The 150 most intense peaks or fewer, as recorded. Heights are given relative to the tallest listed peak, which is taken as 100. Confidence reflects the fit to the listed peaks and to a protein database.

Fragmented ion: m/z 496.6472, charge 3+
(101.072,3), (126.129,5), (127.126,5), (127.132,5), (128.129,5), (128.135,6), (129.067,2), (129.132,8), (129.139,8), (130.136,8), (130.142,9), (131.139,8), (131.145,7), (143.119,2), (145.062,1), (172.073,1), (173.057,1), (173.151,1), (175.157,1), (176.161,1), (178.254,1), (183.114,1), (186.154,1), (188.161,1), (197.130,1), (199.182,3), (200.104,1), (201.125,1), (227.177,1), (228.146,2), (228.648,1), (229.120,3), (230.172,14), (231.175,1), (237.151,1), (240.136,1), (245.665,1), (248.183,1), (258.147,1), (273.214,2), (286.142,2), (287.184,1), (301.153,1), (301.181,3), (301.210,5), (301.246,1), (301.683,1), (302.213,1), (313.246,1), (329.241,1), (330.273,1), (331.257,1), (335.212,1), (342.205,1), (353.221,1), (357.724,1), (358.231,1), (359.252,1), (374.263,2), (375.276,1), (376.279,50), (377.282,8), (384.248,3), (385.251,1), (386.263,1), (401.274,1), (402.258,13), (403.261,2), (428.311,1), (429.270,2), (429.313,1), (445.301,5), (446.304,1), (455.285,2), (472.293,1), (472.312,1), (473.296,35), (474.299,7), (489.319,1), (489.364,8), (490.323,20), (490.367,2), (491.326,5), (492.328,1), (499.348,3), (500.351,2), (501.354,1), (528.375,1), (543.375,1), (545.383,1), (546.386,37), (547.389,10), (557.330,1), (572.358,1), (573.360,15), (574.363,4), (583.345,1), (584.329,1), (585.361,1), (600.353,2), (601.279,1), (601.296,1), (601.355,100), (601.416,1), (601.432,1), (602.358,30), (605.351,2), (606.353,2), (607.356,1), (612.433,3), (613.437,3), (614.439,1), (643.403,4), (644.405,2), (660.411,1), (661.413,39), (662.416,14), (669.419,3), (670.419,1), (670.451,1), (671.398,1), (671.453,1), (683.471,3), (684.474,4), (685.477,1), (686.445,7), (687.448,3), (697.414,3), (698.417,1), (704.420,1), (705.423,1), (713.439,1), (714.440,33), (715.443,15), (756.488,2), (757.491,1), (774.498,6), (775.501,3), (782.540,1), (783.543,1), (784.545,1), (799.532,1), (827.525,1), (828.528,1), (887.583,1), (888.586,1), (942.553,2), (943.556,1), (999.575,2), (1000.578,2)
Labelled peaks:
ion	m/z
immonium Q	101.072
tag reporter	126.129
tag reporter	127.126
tag reporter	127.132
tag reporter	128.129
tag reporter	128.135
tag reporter	129.132
tag reporter	129.139
tag reporter	130.136
tag reporter	130.142
tag reporter	131.139
tag reporter	131.145
int(DG-CO)	145.062
int(DG)	173.057
int(LL-CO)	199.182
int(AQ)	200.104
int(LD-CO)	201.125
int(LL)	227.177
int(LD)	229.120
cleaved tag	230.172
cleaved tag iso1	231.175
a1	273.214
int(LDG)	286.142
int(TAQ)	301.153
b1	301.210
b1 iso1	302.213
int(LLD)	342.205
y1-NH3	359.252
a2	374.263
y1	376.279
y1 iso1	377.282
b2-H2O	384.248
b2-H2O iso1	385.251
b2	402.258
b2 iso1	403.261
a3	445.301
a3 iso1	446.304
b3-H2O	455.285
b3	473.296
b3 iso1	474.299
y2	489.364
y2 iso1	490.367
y3-H2O	528.375
y3	546.386
y3 iso1	547.389
a4	573.360
a4 iso1	574.363
b4-H2O	583.345
b4-NH3	584.329
y9-H2O^2	585.361
b4	601.355
b4 iso1	602.358
y4-H2O	643.403
y4-H2O iso1	644.405
y4	661.413
y4 iso1	662.416
a5	686.445
a5 iso1	687.448
b5-NH3	697.414
b5-NH3 iso1	698.417
b5	714.440
b5 iso1	715.443
y5-H2O	756.488
y5-H2O iso1	757.491
y5	774.498
y5 iso1	775.501
a6	799.532
b6	827.525
b6 iso1	828.528
y6	887.583
y6 iso1	888.586
b7	942.553
b7 iso1	943.556
b8	999.575
b8 iso1	1000.578
Candidate peptides:
1) (+229.16)-ATAQLLDGIK(+229.16) (0.99)
PTMs: a TMT 6/10/11-plex tag on the N-terminus and a TMT 6/10/11-plex tag on K10
Elemental formula: C61[13C]8H120N14[15N]2O19
Calculated mass: 1486.9125 Da
Mass error: +4.9 ppm
Explained intensity: 86%
Measured neutral mass: 1486.920 Da
Order taken from the database: none
Likely interfering peptide: (+229.16)-VVAIAVVDNK(+229.16) (3+, m/z 495.99): b2 428.311, y2 490.323, b3 499.348, y3 605.351, b4 612.433, b5 683.471, y4 704.420, b6 782.540

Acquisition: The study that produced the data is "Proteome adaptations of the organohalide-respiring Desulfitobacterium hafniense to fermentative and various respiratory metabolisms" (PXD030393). Source species: Desulfitobacterium hafniense DCB-2. The peptides result from digestion with trypsin. For these measurements the instrument was Orbitrap Fusion Lumos and fragmentation was done by HCD.